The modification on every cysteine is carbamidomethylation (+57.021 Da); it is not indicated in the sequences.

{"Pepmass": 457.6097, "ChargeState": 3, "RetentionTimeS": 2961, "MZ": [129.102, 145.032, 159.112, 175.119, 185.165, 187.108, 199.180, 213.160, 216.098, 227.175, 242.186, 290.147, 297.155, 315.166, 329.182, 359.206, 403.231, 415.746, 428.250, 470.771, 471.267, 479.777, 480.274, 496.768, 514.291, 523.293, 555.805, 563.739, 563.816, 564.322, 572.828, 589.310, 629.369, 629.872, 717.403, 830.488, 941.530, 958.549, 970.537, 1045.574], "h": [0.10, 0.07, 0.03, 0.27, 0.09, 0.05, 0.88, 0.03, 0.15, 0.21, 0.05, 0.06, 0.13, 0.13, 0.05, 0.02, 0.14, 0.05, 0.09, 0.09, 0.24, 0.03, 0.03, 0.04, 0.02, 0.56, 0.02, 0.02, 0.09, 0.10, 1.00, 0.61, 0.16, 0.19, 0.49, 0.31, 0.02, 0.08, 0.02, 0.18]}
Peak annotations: y(1) (175.119), y(2) (290.147), y(3) (403.231), y(4) (589.310), y(5) (717.403), y(5)++ (359.206), y(6) (830.488), y(6)++ (415.746), y(7) (958.549), y(7)++ (479.777), y(8) (1045.574), y(8)++ (523.293), y(9)++ (572.828), y(10)++ (629.369), b(2) (227.175), y(7)-H2O++ (470.771), y(7)-NH3++ (471.267), y(8)-H2O++ (514.291), a(2) (199.180), internal VS-CO (159.112), internal IV-CO (185.165), internal VS (187.108), internal IV (213.160), internal SQ (216.098), internal LK (242.186), internal VSQ-H2O (297.155), internal VSQ (315.166), internal SQL (329.182), internal IVSQ (428.250), y(10)++ 13C (629.872)
Best match: LIVSQLKWLDR 0.99
PTMs: none; Formula: C64H107N17O16; From protein: Fanconi anemia group D2 protein (FANCD2, Q9BXW9); Location: 175-185; Measured neutral mass: 1369.807 Da; Order not fixed by the main ion series: none

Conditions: Material from Homo sapiens was analysed. Digested with trypsin. Fragmentation | HCD.